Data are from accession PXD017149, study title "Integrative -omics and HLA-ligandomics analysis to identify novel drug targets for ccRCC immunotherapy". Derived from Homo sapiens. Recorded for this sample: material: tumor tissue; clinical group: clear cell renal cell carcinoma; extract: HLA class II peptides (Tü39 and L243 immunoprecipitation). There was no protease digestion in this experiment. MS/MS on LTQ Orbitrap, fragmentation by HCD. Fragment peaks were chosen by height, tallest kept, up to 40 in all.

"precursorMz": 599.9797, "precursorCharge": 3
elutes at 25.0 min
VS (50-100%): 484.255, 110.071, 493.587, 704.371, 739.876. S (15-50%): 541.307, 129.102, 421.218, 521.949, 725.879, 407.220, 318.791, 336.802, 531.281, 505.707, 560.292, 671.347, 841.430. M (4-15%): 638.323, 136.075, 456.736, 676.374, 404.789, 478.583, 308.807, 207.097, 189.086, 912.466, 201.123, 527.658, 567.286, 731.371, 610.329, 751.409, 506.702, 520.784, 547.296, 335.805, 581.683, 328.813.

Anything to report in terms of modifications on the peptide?
No, none to report.

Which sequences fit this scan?
ARLAEYHAKATEHLST (high, 99%)

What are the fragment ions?
Imm-H = 110.071, Imm-Y = 136.075, y2-H2O = 189.086, int LS = 201.123, y2 = 207.097, b7(2+) = 421.218, b8(2+) = 456.736, b9(2+) = 520.784, b5 = 541.307, b10-H2O(2+) = 547.296, b12(2+) = 671.347, a6 = 676.374, b6 = 704.371, b13(2+) = 739.876, b7 = 841.430, b8 = 912.466

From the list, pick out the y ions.
y2.

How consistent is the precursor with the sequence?
The calculated m/z is 599.9796, so the error is +0.2 ppm.

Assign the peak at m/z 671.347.
m/z 671.347 is assigned as b12(2+), that is, the first 12 residues (ARLAEYHAKATE), charge 2+.